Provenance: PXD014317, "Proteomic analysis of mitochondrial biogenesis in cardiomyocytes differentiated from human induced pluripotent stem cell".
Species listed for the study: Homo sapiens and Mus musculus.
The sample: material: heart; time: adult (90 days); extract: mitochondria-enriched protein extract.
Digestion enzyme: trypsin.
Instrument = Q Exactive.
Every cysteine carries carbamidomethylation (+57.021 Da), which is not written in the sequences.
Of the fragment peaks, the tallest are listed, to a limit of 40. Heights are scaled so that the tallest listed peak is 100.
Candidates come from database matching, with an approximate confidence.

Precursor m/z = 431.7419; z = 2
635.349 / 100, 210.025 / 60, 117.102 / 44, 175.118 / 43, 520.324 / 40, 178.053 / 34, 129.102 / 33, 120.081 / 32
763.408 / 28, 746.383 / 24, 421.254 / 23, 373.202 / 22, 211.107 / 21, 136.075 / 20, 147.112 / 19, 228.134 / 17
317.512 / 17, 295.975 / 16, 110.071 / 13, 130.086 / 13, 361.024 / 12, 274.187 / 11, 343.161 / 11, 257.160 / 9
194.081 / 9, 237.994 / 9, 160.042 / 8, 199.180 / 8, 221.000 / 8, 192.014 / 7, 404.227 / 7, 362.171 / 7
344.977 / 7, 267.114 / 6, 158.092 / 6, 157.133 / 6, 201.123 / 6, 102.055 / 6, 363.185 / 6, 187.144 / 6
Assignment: VQDVFVR
Assignment confidence: very strong
Mods: none
Chemical formula: C39H63N11O11
Theoretical neutral mass: 861.4709 Da
Intensity explained: 52%
Backbone bonds with an ion: 6 of 6
Protein match: Transmembrane protein 186 (Tmem186, Q9CR76)
Residues: 171-177
Measured neutral mass: 861.469 Da
Order not fixed by the main ion series: none
Labelled peaks: 120.081 imm F | 158.092 y1-NH3 | 175.118 y1 | 211.107 b2-NH3 | 228.134 b2 | 257.160 y2-NH3 | 274.187 y2 | 343.161 b3 | 362.171 internal DVF | 373.202 y6-H2O++ | 404.227 y3-NH3 | 421.254 y3 | 520.324 y4 | 635.349 y5 | 746.383 y6-NH3 | 763.408 y6